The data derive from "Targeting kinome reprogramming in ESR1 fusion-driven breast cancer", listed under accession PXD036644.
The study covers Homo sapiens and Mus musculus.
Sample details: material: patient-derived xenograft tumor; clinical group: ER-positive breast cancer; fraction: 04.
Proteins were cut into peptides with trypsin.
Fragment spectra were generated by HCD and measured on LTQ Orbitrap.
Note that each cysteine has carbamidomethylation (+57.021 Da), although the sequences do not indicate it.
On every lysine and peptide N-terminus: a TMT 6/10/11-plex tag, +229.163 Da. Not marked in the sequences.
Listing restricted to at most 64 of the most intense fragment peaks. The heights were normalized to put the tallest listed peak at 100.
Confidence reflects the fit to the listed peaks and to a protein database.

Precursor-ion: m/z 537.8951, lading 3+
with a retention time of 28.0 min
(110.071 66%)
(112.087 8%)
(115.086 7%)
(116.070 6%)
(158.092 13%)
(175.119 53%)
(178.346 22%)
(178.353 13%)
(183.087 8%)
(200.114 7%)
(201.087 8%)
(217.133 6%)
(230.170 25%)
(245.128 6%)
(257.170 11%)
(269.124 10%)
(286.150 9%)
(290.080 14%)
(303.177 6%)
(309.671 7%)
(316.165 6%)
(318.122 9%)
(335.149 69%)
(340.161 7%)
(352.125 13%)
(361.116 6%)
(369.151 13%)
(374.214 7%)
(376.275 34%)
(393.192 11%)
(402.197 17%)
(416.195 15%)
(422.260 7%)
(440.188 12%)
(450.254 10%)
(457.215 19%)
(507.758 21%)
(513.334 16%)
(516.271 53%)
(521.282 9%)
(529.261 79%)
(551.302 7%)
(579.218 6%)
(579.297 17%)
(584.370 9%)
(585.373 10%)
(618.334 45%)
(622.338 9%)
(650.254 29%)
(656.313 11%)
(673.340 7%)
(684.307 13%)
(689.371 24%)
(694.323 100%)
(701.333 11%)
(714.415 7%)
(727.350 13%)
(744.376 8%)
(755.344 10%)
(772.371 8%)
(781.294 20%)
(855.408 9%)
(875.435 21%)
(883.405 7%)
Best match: GYEDHMAEDCR
How sure: 99%
Close rivals: none close
Modifications: only the fixed ones
Chemical formula: C62[13C]4H99N18[15N]O24S2
Matched intensity: 40%
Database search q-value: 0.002
Precursor neutral mass: 1610.663 Da
Assigned peaks: 175.119 is y1, 335.149 is y2, 579.218 is y4, 650.254 is y5, 781.294 is y6, 450.254 is b2, 579.297 is b3, 694.323 is b4, 416.195 is b5(2+), 158.092 is y1-17, 318.122 is y2-17, 422.260 is a2, 551.302 is a3, 110.071 is Imm-H, 112.087 is Imm-R-17, 230.170 is whole tag